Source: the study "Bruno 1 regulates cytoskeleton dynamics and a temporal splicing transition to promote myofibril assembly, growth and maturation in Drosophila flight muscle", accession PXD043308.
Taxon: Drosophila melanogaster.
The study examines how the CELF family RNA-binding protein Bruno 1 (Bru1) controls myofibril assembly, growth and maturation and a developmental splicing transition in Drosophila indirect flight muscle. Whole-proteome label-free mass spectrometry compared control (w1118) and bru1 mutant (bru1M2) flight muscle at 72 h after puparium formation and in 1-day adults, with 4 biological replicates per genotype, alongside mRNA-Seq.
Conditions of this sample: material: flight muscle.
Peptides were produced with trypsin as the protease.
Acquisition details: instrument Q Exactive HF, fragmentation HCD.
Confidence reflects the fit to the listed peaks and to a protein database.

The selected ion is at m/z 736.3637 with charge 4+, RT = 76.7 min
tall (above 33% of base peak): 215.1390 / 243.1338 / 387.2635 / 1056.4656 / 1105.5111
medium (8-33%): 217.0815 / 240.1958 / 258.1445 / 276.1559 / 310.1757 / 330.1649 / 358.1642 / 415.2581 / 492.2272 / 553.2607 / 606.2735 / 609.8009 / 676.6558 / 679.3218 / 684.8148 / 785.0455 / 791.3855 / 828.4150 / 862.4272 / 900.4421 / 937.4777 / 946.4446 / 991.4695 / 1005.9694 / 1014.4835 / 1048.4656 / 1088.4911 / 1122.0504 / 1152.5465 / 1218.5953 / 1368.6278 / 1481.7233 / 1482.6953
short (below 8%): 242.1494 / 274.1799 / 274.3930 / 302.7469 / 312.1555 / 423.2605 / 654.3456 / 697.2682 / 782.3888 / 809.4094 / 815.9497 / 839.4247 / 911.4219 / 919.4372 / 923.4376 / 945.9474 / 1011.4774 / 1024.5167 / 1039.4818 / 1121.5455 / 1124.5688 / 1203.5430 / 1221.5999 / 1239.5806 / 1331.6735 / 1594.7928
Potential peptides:
1. LESELQTLHSDLDELLNEAK[Carboxymethyl]NSEEK [doubtful]
Matched peaks: {"215.1390": "a2", "243.1338": "b2", "258.1445": "y2-H2O", "276.1559": "y2", "312.1555": "b3-H2O", "330.1649": "b3", "358.1642": "LDE internal", "492.2272": "y4", "606.2735": "y5", "862.4272": "b15²⁺", "946.4446": "y16²⁺", "1005.9694": "y17-H2O²⁺", "1088.4911": "y9-H2O", "1121.5455": "b10-NH3", "1122.0504": "y19²⁺", "1481.7233": "b13"}